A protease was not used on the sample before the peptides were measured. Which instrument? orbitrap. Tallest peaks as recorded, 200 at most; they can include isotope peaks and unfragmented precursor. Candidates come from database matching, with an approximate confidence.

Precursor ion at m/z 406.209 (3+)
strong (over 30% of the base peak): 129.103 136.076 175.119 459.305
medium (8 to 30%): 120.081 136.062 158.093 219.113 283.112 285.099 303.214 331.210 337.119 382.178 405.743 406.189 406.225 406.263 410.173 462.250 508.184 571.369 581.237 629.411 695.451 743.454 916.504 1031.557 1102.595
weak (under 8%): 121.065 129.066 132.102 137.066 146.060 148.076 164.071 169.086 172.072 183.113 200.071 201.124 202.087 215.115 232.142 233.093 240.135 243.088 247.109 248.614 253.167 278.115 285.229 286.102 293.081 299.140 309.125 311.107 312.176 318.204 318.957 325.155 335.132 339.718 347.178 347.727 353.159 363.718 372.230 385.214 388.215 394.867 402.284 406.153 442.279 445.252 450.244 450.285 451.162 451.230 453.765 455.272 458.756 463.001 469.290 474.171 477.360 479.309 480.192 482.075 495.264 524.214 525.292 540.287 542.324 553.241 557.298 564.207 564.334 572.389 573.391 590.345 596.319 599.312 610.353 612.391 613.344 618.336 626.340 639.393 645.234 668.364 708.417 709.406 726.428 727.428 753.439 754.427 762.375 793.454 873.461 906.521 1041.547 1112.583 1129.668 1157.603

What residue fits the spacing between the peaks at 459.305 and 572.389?
The interval measures 113.084 and matches leucine or isoleucine (L/I), residue mass 113.084.

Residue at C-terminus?
R = arginine.

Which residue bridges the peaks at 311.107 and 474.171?
The gap amounts to 163.064; the matching residue is tyrosine (Y) at residue mass 163.063.

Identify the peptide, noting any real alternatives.
M[Oxidation]YYNGIGVKR [confident]

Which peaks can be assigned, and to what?
175.12 y1, 303.21 y2, 402.28 y3, 459.31 y4, 572.39 y5, 629.41 y6, 743.45 y7, 372.23 y7²⁺, 906.52 y8, 453.77 y8²⁺, 311.11 b2, 474.17 b3, 645.23 b5, 158.09 y1-NH3, 442.28 y4-NH3, 726.43 y7-NH3, 363.72 y7-NH3²⁺, 445.25 y8-NH3²⁺, 247.11 b2-CH4SO, 410.17 b3-CH4SO, 524.21 b4-CH4SO, 581.24 b5-CH4SO, 283.11 a2, 172.07 internal NG, 278.12 internal YN, 136.08 Imm-Y, 573.39 y5 iso1, 727.43 y7-NH3 iso1

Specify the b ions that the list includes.
b2, b3 and b5.

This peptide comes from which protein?
Protein sel-1 homolog 1 (SEL1L, Q9UBV2), residues 492 to 501.

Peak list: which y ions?
y1, y2, y3, y4, y5, y6, y7 and y8.